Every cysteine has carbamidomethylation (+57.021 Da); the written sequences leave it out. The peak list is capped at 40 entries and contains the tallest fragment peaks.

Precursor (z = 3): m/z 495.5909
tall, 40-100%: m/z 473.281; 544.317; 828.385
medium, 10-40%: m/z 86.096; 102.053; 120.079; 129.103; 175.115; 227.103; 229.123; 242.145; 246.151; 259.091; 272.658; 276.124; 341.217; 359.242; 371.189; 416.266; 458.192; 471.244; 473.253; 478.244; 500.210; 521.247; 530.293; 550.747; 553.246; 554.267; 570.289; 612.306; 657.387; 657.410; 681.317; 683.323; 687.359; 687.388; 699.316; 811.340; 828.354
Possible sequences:
* LQEAQEELAGLQR: 99%
Modified residues: none
Chemical formula: C62H105N19O23
Calculated mass: 1483.7631 Da
Precursor mass error: -8.2 ppm
Matched intensity: 47%
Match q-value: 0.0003
Protein match: CAP-Gly domain-containing linker protein 2 (CLIP2, Q9UDT6)
Location: 689-701
Organism: Homo sapiens
Order taken from the database: L1-Q2, A4-Q5, L11-R13
Identified fragments: {"544.317": "y5", "473.281": "y4", "828.385": "b7", "657.410": "y6", "86.096": "imm(L/I)", "570.289": "b5", "811.340": "b7-NH3", "242.145": "b2", "416.266": "y3", "371.189": "b3", "259.091": "internal EE", "681.317": "b6-H2O"}

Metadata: The sample comes from Homo sapiens. Sample details: strain: 201B7 induced pluripotent stem cell line (passage 32); material: cell lysate tryptic digest. Enzymatic digestion was performed using trypsin. The mass spectrometer was TripleTOF 5600.